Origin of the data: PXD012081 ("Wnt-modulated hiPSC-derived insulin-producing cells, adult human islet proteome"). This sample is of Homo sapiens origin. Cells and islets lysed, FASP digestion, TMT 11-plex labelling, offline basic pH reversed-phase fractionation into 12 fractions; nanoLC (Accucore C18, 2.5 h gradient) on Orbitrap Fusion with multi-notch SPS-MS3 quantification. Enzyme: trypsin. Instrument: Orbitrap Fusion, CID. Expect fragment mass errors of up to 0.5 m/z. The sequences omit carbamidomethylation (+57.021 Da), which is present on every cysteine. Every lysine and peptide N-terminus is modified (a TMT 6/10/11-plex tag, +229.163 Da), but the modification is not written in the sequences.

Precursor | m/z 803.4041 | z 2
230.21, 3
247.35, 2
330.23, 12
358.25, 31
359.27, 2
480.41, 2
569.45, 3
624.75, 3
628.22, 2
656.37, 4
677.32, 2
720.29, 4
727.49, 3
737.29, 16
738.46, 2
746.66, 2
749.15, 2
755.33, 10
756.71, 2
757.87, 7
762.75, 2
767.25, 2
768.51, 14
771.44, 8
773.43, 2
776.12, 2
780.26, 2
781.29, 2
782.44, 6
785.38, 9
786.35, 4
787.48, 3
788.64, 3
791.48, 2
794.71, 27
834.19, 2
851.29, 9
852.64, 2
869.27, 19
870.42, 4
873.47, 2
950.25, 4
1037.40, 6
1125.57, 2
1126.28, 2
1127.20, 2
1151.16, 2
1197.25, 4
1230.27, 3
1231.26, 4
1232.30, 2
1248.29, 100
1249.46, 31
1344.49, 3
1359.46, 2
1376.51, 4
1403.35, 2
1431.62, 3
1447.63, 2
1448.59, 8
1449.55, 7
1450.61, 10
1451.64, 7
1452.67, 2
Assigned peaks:
  851.29 y7
  950.25 y8 +V
  1037.40 y9 +S
  1248.29 y11 +PN
  624.75 y11^2
  358.25 b1 +Q
  569.45 b3 +PN
  656.37 b4 +S
  755.33 b5 +V
  869.27 b6 +N
  1344.49 b10
  1431.62 b11 +S
  720.29 y6-NH3
  834.19 y7-NH3
  330.23 a1
  727.49 a5
  737.29 y6 or b5-H2O
  359.27 b1 13C
  870.42 b6 13C
  1249.46 y11 13C
Leading candidate: QPNSVNPCAFSR - 99%
Calculated monoisotopic mass: 1604.7932 Da
Share of listed intensity explained: 60%
Backbone bonds with an ion: 7 of 11
Protein's organism: Homo sapiens
Observed mass: 1604.794 Da